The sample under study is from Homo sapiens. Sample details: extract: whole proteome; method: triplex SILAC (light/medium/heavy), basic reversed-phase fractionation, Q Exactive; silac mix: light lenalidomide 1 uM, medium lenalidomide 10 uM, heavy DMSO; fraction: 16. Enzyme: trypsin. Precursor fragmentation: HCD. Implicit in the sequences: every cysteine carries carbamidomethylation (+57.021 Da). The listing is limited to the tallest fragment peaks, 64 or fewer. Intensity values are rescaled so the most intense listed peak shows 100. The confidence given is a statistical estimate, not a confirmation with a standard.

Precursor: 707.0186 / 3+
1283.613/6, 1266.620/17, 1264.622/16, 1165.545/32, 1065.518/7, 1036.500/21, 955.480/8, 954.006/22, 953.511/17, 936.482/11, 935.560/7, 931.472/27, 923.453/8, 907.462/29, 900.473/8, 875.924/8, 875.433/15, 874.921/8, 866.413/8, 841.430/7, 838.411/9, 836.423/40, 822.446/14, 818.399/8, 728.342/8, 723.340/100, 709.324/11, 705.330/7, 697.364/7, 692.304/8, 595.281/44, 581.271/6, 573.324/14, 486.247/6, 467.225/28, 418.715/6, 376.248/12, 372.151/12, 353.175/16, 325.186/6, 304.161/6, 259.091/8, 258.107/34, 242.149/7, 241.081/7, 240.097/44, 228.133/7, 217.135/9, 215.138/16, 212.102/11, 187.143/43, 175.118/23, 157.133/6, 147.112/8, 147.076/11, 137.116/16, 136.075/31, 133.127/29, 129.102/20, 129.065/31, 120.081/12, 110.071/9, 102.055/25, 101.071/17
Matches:
- EQLNNQKVEEAIQQYER	0.99
Mods: none | Formula: C89H143N27O33 | Calculated mass: 2118.0342 Da | Bond coverage: 12 of 16 | Protein match: Kinesin-like protein KIF20B (KIF20B, Q96Q89) | Residues: 1346-1362 | Species: Homo sapiens | Order not shown by the fragments: E1-Q2, N4-K7
Peak labels: 101.071 = imm(Q); 102.055 = a1; 136.075 = imm(Y); 175.118 = y1; 228.133 = internal-LN; 240.097 = b2-H2O; 241.081 = b2-NH3; 242.149 = internal-QL; 258.107 = b2; 259.091 = internal-EE; 304.161 = y2; 418.715 = y6++; 467.225 = y3; 581.271 = b5-H2O; 595.281 = y4; 705.330 = y5-H2O; 709.324 = b6-H2O; 723.340 = y5; 836.423 = y6; 838.411 = b7-NH3; 866.413 = y14-NH3++; 874.921 = y14++; 907.462 = y7; 931.472 = y15++; 936.482 = b8-H2O; 1036.500 = y8; 1065.518 = b9-H2O; 1165.545 = y9; 1264.622 = y10; 1283.613 = b11